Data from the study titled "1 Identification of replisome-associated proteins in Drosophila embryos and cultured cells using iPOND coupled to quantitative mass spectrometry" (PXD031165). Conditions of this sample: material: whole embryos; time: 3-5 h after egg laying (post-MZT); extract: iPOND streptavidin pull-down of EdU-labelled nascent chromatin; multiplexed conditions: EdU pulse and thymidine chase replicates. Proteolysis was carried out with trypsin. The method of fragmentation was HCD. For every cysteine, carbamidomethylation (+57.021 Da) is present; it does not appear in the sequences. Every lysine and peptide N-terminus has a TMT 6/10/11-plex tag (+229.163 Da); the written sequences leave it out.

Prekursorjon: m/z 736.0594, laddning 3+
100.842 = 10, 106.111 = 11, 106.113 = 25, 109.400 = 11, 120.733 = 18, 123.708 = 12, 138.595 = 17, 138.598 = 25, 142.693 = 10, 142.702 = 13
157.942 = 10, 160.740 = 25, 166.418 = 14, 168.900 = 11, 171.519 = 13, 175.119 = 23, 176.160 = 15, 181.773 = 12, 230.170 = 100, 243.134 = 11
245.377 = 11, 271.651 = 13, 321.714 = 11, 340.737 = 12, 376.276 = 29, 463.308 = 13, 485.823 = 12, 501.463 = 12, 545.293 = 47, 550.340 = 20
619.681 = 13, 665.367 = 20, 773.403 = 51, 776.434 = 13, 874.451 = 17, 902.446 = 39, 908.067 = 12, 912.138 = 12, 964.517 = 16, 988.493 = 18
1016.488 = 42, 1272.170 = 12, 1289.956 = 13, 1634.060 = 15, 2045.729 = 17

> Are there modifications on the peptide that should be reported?
None.

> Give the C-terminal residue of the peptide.
Lysine [K].

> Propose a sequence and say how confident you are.
WEIDENILGLEDSSK (prob. 99%)

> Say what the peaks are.
230.170 is cleaved tag | 376.276 is y1 | 463.308 is y2 | 545.293 is b2 | 550.340 is y3 | 665.367 is y4 | 773.403 is b4 | 874.451 is a5 | 902.446 is b5 | 964.517 is y7 | 988.493 is a6 | 1016.488 is b6